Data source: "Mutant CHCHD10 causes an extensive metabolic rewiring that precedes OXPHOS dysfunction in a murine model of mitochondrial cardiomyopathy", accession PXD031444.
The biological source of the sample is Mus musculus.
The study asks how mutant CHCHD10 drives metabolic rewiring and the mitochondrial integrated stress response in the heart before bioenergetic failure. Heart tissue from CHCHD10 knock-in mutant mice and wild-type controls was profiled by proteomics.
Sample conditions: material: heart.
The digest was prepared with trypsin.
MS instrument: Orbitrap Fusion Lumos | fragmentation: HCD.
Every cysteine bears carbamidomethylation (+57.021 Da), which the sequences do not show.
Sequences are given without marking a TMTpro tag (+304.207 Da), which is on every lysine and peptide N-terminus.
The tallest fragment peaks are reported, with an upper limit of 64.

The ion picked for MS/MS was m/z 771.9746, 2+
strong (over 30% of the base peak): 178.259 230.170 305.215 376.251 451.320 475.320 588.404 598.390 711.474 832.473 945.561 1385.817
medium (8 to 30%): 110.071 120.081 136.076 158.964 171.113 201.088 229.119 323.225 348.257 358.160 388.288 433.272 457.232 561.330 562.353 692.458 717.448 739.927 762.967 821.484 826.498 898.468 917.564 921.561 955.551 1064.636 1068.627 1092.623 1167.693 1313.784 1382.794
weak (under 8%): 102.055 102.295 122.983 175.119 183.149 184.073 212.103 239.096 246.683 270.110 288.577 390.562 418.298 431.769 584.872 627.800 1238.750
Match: AVLEDIFK (very high)
Elemental formula: C60[13C]14H121N11[15N]4O19 | Monoisotopic mass: 1541.9314 Da | Error: +2.1 ppm | Bond coverage: 7 of 7 | Protein: Peptidyl-prolyl cis-trans isomerase FKBP7 (Fkbp7, O54998) | Taxon: Mus musculus
Assigned peaks: imm(E) (102.055) | imm(F) (120.081) | internal DI (229.119) | intact tag (305.215) | a1 (348.257) | internal LED (358.160) | b1 (376.251) | y1 (451.320) | internal VLED (457.232) | b2 (475.320) | b3 (588.404) | y2 (598.390) | y3 (711.474) | b4 (717.448) | p-H2O 2+ (762.967) | y4 (826.498) | b5 (832.473) | a6 (917.564) | b6 (945.561) | y5 (955.551) | a7 (1064.636) | y6 (1068.627) | b7 (1092.623) | y7 (1167.693)